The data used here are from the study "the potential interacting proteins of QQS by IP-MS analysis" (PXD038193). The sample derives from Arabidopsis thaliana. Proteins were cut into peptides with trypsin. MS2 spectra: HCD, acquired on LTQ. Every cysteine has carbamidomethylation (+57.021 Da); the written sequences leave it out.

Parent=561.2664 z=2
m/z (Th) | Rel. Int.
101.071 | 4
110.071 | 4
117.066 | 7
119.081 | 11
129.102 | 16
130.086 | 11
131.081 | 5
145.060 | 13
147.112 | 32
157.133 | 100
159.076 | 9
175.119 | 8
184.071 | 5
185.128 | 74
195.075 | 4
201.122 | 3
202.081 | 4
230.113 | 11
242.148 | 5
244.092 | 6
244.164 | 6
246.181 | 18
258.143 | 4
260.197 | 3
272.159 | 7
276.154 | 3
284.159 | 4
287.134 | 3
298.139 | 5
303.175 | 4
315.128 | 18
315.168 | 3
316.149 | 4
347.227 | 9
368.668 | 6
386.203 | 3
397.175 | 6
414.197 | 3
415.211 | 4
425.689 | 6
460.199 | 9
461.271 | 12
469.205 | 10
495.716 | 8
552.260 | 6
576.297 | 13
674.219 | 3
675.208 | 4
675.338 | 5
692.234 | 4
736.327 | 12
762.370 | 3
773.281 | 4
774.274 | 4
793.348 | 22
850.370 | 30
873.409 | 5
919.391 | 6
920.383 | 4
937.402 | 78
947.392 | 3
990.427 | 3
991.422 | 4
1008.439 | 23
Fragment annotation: 117.066 -> internal SG-CO | 129.102 -> y1-H2O | 130.086 -> y1-NH3 | 131.081 -> internal AS-CO | 145.060 -> internal SG | 147.112 -> y1 | 157.133 -> a2 | 159.076 -> internal AS | 184.071 -> internal SGG-H2O | 185.128 -> b2 | 201.122 -> internal TV | 202.081 -> internal SGG | 244.164 -> a3 | 246.181 -> y2 | 272.159 -> b3 | 315.168 -> internal NTV | 347.227 -> y3 | 368.668 -> y6²⁺ | 386.203 -> b5 | 397.175 -> y7²⁺ | 425.689 -> y8²⁺ | 460.199 -> y9-H2O²⁺ | 461.271 -> y4 | 469.205 -> y9²⁺ | 495.716 -> y10-H2O²⁺ | 552.260 -> precursor-H2O²⁺ | 576.297 -> y5 | 736.327 -> y6 | 793.348 -> y7 | 850.370 -> y8 | 919.391 -> y9-H2O | 920.383 -> y9-NH3 | 937.402 -> y9 | 990.427 -> y10-H2O | 1008.439 -> y10
What it could be:
#1 LASGGCDNTVK | 0.99
Modified residues: only the fixed ones | Chemical formula: C44H76N14O18S | Mass error: -0.0 ppm | Backbone bonds with an ion: 10 of 10 | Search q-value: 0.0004 | Taxon: Arabidopsis thaliana